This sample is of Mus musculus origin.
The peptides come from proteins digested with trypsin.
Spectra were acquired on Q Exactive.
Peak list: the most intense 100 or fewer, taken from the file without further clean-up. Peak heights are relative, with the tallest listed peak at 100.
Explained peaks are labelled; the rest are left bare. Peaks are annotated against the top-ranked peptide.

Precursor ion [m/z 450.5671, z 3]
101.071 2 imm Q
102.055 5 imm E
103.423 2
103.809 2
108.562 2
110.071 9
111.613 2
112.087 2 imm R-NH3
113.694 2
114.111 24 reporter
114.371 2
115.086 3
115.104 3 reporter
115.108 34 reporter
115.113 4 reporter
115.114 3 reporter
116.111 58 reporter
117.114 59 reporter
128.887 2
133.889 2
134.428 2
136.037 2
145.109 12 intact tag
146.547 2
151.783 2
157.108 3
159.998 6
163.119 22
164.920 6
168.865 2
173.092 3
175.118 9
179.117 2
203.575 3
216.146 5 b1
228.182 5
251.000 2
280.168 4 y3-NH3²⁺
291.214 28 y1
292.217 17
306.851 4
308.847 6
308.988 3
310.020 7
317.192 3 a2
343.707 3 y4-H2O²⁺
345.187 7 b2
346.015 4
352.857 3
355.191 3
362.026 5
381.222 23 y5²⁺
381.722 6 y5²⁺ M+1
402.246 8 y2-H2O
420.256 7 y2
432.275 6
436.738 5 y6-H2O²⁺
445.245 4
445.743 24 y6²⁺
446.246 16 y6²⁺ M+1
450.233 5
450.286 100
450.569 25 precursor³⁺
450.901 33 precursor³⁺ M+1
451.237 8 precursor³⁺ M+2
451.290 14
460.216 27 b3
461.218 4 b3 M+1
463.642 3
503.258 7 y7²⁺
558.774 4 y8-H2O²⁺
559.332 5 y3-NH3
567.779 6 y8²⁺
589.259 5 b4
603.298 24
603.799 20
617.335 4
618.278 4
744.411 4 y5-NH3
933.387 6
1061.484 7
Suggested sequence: [iTRAQ4plex]-AEDEGQREK[iTRAQ4plex], probability 0.99
Modifications: an iTRAQ 4-plex tag on the N-terminus and an iTRAQ 4-plex tag on K9
Elemental formula: C49[13C]6H92N16[15N]2O21
Error: -2.3 ppm
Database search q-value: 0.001
Order taken from the database: G5-R7